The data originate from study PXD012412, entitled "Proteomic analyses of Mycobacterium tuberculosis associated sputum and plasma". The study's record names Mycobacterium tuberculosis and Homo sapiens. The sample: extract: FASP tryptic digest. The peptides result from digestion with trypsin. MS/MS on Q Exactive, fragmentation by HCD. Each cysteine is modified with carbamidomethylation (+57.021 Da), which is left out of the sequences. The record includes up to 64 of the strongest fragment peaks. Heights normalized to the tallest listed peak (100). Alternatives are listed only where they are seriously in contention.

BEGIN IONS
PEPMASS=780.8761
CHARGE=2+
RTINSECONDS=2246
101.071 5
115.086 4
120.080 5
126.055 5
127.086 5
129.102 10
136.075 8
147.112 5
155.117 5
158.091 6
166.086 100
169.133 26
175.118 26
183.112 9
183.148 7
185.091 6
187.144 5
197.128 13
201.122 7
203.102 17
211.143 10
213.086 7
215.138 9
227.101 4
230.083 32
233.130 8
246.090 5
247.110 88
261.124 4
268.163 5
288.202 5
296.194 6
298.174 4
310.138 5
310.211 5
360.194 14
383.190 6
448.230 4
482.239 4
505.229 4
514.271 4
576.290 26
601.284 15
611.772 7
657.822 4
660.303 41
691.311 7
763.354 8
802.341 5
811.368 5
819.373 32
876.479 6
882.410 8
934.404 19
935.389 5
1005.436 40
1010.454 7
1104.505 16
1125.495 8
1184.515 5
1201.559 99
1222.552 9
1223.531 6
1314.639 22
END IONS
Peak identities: 175.12 [y1], 288.20 [y2], 448.23 [y3], 576.29 [y4], 691.31 [y5], 819.37 [y6], 934.40 [y7], 1005.44 [y8], 1104.51 [y9], 1201.56 [y10], 601.28 [y10^2], 1314.64 [y11], 657.82 [y11^2], 247.11 [b2], 360.19 [b3], 158.09 [y1-17], 802.34 [y6-17], 183.11 [b2-64], 296.19 [b3-64], 169.13 [int(PV-28)], 183.15 [int(LP-28)], 197.13 [int(PV)], 211.14 [int(LP)], 233.13 [int(M(+15.99)L-28)], 261.12 [int(M(+15.99)L)], 268.16 [int(PVA)], 310.21 [int(LPV)], 383.19 [int(PVAD)], 101.07 [Q immonium]
ID: VM(+15.99)LPVADQDQCIR
How sure: confident
Alternative assignments: none
Precursor error: -3.8 ppm
Share of listed intensity explained: 58%
Cleavages seen: 11 of 12
Protein: Haptoglobin (HP, P00738)
Position in protein: 299-311
Taxon: Homo sapiens
Order not fixed by the main ion series: V1-M2